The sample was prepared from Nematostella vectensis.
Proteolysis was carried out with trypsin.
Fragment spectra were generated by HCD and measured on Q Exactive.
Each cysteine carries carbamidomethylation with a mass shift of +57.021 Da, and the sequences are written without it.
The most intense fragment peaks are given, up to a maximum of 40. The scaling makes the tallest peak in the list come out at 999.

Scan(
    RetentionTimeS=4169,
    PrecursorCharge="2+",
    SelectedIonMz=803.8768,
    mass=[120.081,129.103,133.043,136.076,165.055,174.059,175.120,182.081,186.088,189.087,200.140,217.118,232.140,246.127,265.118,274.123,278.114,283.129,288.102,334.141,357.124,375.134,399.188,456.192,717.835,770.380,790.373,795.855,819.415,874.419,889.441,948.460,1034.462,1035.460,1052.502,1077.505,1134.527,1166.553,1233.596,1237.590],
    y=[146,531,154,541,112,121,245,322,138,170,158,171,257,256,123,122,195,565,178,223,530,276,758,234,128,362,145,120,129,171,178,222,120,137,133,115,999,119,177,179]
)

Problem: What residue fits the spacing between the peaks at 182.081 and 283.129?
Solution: Measured gap 101.048 versus residue mass 101.048: a match to threonine (T).

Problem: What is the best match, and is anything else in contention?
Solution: AKFEQGEVYNASTY (99%)

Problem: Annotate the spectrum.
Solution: y1 (182.081); y2 (283.129); b2 (200.140); b7 (790.373); b8 (889.441); b9 (1052.502); b10 (1166.553); b11 (1237.590); y2-H2O (265.118); immonium F (120.081); immonium Y (136.076)

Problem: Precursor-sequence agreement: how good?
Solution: The calculated m/z equals 803.8728; accordingly, the error equals +4.9 ppm.

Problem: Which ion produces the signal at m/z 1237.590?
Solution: You are looking at b11 at m/z 1237.590, which corresponds to the first 11 residues (AKFEQGEVYNA), charge 1+.

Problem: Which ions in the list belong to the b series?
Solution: b2, b7, b8, b9, b10 and b11.

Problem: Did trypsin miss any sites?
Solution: n = 1; after K2.